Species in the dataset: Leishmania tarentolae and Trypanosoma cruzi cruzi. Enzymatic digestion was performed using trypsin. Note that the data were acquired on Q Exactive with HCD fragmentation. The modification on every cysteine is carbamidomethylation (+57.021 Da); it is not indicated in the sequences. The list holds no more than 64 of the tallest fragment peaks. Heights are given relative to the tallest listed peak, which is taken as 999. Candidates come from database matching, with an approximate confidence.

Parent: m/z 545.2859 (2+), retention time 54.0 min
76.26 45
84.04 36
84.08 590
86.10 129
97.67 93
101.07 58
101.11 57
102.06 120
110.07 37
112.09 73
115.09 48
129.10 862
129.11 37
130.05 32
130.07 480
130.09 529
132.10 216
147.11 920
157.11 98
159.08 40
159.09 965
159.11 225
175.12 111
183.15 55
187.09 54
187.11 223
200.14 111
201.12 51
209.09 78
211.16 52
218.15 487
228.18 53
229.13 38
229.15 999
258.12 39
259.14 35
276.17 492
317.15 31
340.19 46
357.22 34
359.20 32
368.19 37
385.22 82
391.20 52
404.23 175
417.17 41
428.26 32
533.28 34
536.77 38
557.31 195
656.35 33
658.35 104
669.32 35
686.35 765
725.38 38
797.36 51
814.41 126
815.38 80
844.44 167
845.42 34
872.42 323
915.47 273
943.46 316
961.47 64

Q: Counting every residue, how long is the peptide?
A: Length: 9 residues.

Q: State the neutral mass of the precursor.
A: 1088.557 Da = 2 × (m/z − 1.00728).

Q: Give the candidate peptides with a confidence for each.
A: RISAEEWAK
Est. probability: 98%

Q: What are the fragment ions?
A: 147.11 y_1, 218.15 y_2, 404.23 y_3, 533.28 y_4, 357.22 b_3, 428.26 b_4, 557.31 b_5, 686.35 b_6, 872.42 b_7, 943.46 b_8, 129.10 y_1-H2O, 130.09 y_1-NH3, 200.14 y_2-H2O, 201.12 y_2-NH3, 915.47 y_8-H2O, 669.32 b_6-NH3, 129.11 a_1, 658.35 a_6, 844.44 a_7, 536.77 parent-NH3^2, 258.12 internal WA, 84.04 E-H2O immonium, 84.08 K-NH3 immonium, 86.10 L/I immonium, 101.11 K immonium, 102.06 E immonium, 112.09 R-NH3 immonium, 159.09 W immonium

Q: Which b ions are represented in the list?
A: b3, b4, b5, b6, b7 and b8.

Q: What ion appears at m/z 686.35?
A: The peak at m/z 686.35 is the ion b_6, which here means the first 6 residues (RISAEE), charge 1+.